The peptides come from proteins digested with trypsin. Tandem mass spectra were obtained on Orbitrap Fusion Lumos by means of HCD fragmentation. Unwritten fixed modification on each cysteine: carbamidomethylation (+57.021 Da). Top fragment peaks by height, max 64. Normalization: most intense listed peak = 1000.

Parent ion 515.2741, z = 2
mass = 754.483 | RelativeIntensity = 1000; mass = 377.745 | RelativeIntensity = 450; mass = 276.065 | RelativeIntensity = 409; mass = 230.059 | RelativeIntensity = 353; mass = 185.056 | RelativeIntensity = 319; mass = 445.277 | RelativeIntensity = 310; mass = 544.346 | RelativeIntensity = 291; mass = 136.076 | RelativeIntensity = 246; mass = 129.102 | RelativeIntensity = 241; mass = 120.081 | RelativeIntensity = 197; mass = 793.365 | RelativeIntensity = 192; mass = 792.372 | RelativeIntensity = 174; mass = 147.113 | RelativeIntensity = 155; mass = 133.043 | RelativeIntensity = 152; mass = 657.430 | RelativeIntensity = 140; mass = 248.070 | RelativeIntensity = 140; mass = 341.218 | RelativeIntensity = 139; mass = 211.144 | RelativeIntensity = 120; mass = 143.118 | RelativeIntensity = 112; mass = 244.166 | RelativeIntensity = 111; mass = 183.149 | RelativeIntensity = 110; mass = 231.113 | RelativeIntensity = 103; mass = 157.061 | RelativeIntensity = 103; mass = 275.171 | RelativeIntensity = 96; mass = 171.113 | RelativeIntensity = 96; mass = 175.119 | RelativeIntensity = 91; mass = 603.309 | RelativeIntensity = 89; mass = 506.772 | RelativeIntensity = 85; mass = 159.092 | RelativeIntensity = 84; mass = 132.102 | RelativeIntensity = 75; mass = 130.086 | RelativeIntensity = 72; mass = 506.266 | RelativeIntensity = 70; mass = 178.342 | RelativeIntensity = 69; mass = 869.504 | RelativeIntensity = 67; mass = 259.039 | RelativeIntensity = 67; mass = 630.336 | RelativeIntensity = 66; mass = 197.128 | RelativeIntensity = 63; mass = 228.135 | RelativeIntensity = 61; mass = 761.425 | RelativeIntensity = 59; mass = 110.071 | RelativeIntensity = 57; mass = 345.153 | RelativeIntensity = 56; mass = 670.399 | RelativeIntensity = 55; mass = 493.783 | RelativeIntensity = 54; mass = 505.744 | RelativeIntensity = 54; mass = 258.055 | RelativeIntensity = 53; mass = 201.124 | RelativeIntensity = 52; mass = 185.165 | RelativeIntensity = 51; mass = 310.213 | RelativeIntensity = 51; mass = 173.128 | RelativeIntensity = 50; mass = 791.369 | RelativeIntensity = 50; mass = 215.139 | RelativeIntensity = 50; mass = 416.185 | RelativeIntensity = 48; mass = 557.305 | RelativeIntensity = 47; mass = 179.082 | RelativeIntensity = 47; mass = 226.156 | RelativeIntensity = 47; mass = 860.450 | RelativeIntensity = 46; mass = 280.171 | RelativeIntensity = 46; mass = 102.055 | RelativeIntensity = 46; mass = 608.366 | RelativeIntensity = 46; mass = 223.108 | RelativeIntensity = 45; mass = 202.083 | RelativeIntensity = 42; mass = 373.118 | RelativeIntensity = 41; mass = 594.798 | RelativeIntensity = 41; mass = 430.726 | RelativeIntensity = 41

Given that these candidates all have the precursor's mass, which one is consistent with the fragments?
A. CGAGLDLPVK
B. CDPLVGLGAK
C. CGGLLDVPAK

B = CDPLVGLGAK. b and y ion matches: 2 for A, 10 for B and 2 for C.

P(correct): 0.99
What each peak is:
m/z 129.102: y1-H2O
m/z 130.086: y1-NH3
m/z 133.043: a1
m/z 143.118: internal-GL-CO
m/z 147.113: y1
m/z 171.113: internal-GL
m/z 183.149: internal-PL-CO
m/z 201.124: y2-NH3
m/z 211.144: internal-PL
m/z 228.135: internal-GLG
m/z 248.070: a2
m/z 258.055: b2-H2O
m/z 275.171: y3
m/z 276.065: b2
m/z 310.213: internal-PLV
m/z 373.118: b3
m/z 377.745: y8^2
m/z 445.277: y5
m/z 506.266: parent-H2O^2
m/z 506.772: parent-H2O^2 M+1
m/z 544.346: y6
m/z 657.430: y7
m/z 754.483: y8
m/z 869.504: y9